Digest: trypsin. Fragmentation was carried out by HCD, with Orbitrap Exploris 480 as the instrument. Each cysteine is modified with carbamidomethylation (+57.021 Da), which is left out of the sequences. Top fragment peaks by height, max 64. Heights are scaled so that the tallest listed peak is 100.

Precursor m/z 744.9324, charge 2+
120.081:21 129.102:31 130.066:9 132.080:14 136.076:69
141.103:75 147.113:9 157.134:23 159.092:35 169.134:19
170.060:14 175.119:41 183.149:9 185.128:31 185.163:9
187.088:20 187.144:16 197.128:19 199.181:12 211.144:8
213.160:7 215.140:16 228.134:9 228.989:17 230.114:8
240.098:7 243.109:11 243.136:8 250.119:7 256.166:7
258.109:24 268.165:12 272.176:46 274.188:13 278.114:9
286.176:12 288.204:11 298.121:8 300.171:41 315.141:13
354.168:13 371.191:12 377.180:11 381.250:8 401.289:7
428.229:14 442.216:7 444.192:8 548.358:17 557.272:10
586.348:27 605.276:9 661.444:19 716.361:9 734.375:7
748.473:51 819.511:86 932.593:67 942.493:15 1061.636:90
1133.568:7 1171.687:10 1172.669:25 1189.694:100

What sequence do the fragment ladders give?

With a charge of 2+, the precursor at m/z 744.9324 amounts to 1487.850 Da as a neutral molecule.

From the C-terminus, the y series, with water plus one proton (19.018) as its origin:
y1 175.119: +156.101 = R
y2 288.204: +113.085 = L/I
y3 401.289: +113.085 = L/I
y4 548.358: +147.069 = F
y5 661.444: +113.086 = L/I
y6 748.473: +87.029 = S
y7 819.511: +71.038 = A
y8 932.593: +113.082 = L/I
y9 1061.636: +129.043 = E
y10 1189.694: +128.058 = Q
Delta mass, final y ion to intact peptide (MH+): 299.16 = a gap consistent with L/I + W

b series, N-terminal end first, starting from the mass of a proton (1.007):
b2 300.171: +299.164 = a gap consistent with L/I + W
b3 428.229: +128.058 = Q
b4 557.272: +129.043 = E

From these steps alone: [299.164]QELASLFLLR. Each L may be isoleucine.

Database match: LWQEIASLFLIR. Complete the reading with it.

299.164: LW, 299.163 by calculation
The peptide's calculated mass is 1487.850 Da.

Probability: 99%
Peak assignments: 120.081 -> imm(F) | 157.134 -> internal-IA-CO | 159.092 -> imm(W) | 175.119 -> y1 | 185.128 -> internal-IA | 215.140 -> internal-EI-CO | 230.114 -> internal-QE-CO | 240.098 -> internal-QE-H2O | 243.136 -> internal-EI | 258.109 -> internal-QE | 272.176 -> a2 | 288.204 -> y2 | 300.171 -> b2 | 371.191 -> internal-QEI | 401.289 -> y3 | 428.229 -> b3 | 444.192 -> internal-WQE | 548.358 -> y4 | 557.272 -> b4 | 586.348 -> y10-H2O++ | 661.444 -> y5 | 748.473 -> y6 | 819.511 -> y7 | 932.593 -> y8 | 1061.636 -> y9 | 1171.687 -> y10-H2O | 1172.669 -> y10-NH3 | 1189.694 -> y10